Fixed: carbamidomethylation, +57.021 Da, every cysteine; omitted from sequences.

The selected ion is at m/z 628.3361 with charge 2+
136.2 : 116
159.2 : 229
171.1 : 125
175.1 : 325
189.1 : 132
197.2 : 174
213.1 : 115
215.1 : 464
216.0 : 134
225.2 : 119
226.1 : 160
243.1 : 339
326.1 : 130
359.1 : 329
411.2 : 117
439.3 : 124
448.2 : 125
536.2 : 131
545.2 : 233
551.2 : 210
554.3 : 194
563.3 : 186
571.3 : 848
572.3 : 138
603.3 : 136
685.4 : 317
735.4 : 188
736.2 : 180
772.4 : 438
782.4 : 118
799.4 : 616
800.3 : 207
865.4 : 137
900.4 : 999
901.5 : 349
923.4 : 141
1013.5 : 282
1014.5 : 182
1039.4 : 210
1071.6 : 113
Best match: ELITNNPDLAR
Confidence in the match: very strong, 99%
Mods: none
Molecular formula: C53H90N16O19
Precursor mass error: +0.7 ppm
Matched intensity: 62%
Cleavages seen: 7 of 10
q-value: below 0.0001
Order taken from the database: E1-L2, P7-D8, L9-A10
Annotated peaks: y1 (175.1), a2 (215.1), b2-H2O (225.2), b2-NH3 (226.1), b2 (243.1), y3 (359.1), b4-H2O (439.3), b5-NH3 or y5-NH3 (554.3), y5 (571.3), y5+i (572.3), y6 (685.4), b7 or y7-NH3 (782.4), y7 (799.4), y7+i (800.3), y8 (900.4), y8+i (901.5), y9 (1013.5), y9+i (1014.5)

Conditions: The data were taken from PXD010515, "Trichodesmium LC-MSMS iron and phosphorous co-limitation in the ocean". The origin of the sample is Trichodesmium erythraeum IMS101. Digest: trypsin. The mass spectrometer was Orbitrap Fusion. Low-resolution MS/MS; allow 0.5 m/z on fragment masses.